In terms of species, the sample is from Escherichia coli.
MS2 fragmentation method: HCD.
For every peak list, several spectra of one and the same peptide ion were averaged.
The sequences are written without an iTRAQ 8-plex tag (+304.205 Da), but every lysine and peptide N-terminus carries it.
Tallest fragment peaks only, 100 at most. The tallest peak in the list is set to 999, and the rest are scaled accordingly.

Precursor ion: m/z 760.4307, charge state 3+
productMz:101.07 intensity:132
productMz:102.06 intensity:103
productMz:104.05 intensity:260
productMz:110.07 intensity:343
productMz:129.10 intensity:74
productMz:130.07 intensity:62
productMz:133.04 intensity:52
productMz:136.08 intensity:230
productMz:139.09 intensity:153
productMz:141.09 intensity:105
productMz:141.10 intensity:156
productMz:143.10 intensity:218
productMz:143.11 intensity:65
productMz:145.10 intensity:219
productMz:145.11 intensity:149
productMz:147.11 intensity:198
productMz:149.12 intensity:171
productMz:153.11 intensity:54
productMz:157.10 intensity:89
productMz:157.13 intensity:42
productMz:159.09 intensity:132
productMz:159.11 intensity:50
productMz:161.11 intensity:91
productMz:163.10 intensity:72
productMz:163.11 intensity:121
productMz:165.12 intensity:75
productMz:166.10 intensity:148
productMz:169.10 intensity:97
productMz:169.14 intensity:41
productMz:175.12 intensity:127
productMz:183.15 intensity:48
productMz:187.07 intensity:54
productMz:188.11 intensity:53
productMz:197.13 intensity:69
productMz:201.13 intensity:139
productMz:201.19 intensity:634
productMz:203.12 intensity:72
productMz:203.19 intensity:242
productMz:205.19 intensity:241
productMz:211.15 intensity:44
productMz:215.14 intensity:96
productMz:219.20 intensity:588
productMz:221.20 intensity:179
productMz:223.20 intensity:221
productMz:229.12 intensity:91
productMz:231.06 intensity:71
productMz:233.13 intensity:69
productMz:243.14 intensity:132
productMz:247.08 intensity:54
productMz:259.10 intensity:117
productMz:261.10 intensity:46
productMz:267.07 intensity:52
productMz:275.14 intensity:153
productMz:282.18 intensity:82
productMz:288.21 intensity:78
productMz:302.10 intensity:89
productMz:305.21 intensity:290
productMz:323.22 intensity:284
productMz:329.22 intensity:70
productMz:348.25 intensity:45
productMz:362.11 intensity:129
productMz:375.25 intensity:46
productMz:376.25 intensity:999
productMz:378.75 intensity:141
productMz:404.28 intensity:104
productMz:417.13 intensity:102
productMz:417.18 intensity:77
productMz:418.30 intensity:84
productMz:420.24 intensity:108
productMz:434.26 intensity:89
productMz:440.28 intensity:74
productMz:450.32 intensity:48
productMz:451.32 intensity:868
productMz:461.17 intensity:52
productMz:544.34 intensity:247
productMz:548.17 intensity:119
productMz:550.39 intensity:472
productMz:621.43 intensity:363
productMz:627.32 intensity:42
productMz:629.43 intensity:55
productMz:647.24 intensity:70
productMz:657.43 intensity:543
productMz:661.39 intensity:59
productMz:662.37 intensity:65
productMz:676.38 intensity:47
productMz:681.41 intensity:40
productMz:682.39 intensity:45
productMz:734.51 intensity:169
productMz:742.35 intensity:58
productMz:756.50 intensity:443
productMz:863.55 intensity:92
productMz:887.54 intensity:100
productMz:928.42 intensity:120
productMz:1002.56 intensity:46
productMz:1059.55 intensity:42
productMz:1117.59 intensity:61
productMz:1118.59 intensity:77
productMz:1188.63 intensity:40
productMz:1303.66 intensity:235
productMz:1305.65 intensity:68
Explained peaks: E immonium at 102.06; M immonium at 104.05; internal-PAI at 282.18; internal-DDA at 302.10; cleaved tag at 305.21; a1 at 348.25; internal-MDD at 362.11; b1 at 376.25; internal-DDAD at 417.13; y1 at 451.32; internal-VMDD at 461.17; b3 at 544.34; y2 at 550.39; y3 at 621.43; internal-PAIVMD at 627.32; a4 at 629.43; b4 at 657.43; y4 at 734.51; b5 at 756.50; y5 at 863.55; b6 at 887.54; b7 at 1002.56; b8 at 1117.59; b8 isotope at 1118.59; b9 at 1188.63; b10 at 1303.66
Likeliest peptide: APAIVMDDADLELAVK 99%
Modified residues: only the fixed ones | Molecular formula: C87[13C]14H171N23[15N]2O31S | Calculated monoisotopic mass: 2278.2704 Da | From protein: Lactaldehyde dehydrogenase (aldA, P25553) | Residues: 256-271 | Protein's organism: Escherichia coli | Residues whose order the peaks leave open: P2-A3